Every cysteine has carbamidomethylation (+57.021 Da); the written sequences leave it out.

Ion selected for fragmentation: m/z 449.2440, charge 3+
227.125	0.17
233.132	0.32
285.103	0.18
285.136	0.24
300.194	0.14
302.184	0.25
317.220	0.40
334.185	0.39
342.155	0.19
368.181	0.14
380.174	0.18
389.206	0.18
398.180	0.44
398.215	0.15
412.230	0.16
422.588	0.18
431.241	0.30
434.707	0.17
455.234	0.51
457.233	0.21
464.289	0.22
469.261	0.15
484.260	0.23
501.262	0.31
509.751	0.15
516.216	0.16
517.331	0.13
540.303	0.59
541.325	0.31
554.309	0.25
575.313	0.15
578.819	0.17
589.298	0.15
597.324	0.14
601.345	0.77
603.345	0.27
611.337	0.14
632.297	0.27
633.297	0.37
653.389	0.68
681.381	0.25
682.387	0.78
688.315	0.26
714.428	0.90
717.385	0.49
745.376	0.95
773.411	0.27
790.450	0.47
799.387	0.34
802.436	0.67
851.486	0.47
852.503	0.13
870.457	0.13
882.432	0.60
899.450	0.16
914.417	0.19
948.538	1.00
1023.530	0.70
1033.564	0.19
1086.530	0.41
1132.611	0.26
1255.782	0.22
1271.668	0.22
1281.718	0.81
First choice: HM[+15.9949]LPHLHFGLK
Conf.: 0.98
Alternatives: nothing close
Modified residues: oxidation on M2
Formula: C63H96N18O13S
Calculated mass: 1344.7125 Da
Error: -1.7 ppm
Share of listed intensity explained: 41%
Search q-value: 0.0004
Protein match: Lysine--tRNA ligase (Kars1, Q99MN1)
Position in protein: 209-219
Protein's organism: Mus musculus
Fragment assignments: 285.10 [b2], 300.19 [y3-17], 317.22 [y3], 334.19 [b3-64], 342.16 [internal HFG], 380.17 [b3-18], 398.18 [b3], 398.22 [internal LHF], 431.24 [b4-64], 464.29 [y4], 601.35 [y5], 632.30 [b5], 681.38 [b6-64], 714.43 [y6], 717.39 [a6], 745.38 [b6], 851.49 [y7], 882.43 [b7], 948.54 [y8], 1086.53 [b9]

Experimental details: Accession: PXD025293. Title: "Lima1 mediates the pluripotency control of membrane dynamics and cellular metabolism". The sample under study is from Mus musculus. The study examines the role of Lima1 in mouse embryos and pluripotent stem cells, including its control by the naive pluripotency circuit and its function in membrane blebbing and mitochondrial energetics. This proteomics dataset identifies potential Lima1 interactors by proximity-dependent biotinylation followed by enrichment of biotinylated peptides. Conditions of this sample: treatment: proximity-dependent biotinylation of Lima1 interactors; extract: anti-biotin antibody enrichment of biotinylated peptides. Proteolysis was carried out with trypsin. The mass spectrometer used for acquisition was timsTOF Pro. Processing: isotope clusters collapsed and converted to charge 1; other peaks left as measured.